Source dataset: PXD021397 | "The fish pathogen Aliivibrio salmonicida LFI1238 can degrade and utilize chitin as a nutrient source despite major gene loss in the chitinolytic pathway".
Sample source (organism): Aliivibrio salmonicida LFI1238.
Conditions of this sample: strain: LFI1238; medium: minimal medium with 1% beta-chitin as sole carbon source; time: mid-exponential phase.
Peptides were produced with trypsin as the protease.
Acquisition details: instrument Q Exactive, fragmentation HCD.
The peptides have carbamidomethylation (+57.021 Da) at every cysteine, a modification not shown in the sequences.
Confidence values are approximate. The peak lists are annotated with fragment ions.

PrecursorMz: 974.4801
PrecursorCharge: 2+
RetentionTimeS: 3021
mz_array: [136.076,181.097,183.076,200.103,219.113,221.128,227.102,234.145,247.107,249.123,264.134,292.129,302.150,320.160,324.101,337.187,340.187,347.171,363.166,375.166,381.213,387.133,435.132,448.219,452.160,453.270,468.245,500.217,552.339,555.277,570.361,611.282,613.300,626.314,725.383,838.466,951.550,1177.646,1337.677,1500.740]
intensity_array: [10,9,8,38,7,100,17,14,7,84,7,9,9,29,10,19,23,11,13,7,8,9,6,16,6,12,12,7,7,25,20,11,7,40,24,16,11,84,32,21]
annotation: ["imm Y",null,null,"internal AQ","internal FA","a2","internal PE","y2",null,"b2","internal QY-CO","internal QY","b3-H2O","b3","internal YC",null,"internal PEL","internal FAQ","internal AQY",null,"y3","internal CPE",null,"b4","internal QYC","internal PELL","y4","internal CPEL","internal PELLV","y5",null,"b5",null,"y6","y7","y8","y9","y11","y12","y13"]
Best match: TFAQYCPELLVASSFSK
How sure: 99%
Other candidates: none
Modifications: only the fixed ones; Calculated mass: 1946.9448 Da; Precursor mass error: +0.4 ppm; Bond coverage: 13 of 16; Source protein: Aminotransferase (aspC, B6EMI6); Protein positions: 233-249; Organism: Aliivibrio salmonicida; Order not fixed by the main ion series: T1-F2, P7-E8, S16-K17